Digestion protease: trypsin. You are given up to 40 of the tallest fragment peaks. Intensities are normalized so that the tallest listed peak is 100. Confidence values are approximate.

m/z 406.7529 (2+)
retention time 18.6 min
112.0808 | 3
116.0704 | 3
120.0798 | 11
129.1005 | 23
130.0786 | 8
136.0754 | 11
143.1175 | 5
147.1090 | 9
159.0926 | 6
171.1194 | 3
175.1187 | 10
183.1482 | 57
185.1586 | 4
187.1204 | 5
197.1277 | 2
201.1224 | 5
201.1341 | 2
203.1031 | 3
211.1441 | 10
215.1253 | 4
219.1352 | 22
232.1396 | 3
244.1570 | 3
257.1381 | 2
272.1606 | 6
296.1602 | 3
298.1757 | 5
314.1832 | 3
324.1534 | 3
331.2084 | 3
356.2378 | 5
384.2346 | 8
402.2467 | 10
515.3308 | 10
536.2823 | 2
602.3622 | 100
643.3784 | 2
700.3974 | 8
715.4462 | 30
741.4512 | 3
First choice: PISLAVGR
Chance of being right: 0.99
Could also be: none close
Mods: none | Chemical formula: C36H65N11O10 | Calculated mass: 811.4916 Da | Share of listed intensity explained: 62% | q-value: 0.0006 | Cleavage: one end was not made by the enzyme | Order not shown by the fragments: none
Fragment assignments: 175.1187 y1; 183.1482 a2; 201.1224 internal IS; 211.1441 b2; 232.1396 y2; 272.1606 internal SLA; 298.1757 b3; 314.1832 y3-NH3; 331.2084 y3; 384.2346 y4-H2O; 402.2467 y4; 515.3308 y5; 602.3622 y6; 715.4462 y7